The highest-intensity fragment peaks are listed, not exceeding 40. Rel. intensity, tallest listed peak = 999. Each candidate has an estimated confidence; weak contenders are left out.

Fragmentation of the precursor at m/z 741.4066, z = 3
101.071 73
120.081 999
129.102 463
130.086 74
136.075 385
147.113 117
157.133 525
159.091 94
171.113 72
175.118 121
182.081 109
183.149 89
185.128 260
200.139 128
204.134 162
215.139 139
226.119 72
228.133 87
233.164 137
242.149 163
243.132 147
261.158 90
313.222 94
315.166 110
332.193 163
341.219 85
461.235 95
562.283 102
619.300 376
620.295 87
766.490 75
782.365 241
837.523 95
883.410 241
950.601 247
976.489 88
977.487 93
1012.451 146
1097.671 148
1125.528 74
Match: AIGVAKPLSLFLETYGTEQGK
ID confidence: very high, 99%
Mods: none; Chemical formula: C102H164N24O31; Intensity explained: 87%; Cleavages seen: 15 of 20; Observed mass: 2221.198 Da; Order taken from the database: A1-I2, A5-S9
Interpreted peaks: 120.081 imm. F; 157.133 a2; 129.102 y1-H2O; 136.075 imm. Y; 619.300 y6; 185.128 b2; 950.601 b10; 782.365 y7; 883.410 y8; 242.149 b3; 332.193 y3; 204.134 y2; 1097.671 b11; 243.132 int. LE; 1012.451 y9; 215.139 int. LE-CO; 233.164 int. LF-CO; 200.139 int. AK; 147.113 y1; 315.166 y3-NH3; 562.283 y5; 837.523 b9; 461.235 y4; 313.222 a4; 261.158 int. LF; 228.133 int. GVA; 341.219 b4; 130.086 y1-NH3; 101.071 imm. Q; 171.113 int. IG

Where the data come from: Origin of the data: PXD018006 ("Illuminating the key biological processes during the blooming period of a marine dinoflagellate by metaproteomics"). The material is from Prorocentrum donghaiense. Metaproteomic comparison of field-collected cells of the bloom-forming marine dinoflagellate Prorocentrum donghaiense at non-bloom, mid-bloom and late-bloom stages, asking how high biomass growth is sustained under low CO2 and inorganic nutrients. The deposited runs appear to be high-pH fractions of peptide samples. The sample: material: cells (field phytoplankton); setting: coastal sea, dinoflagellate bloom area; extract: tryptic peptides, high-pH reversed-phase fraction. The digestion used trypsin. Instrument: Q Exactive HF; fragmentation: HCD.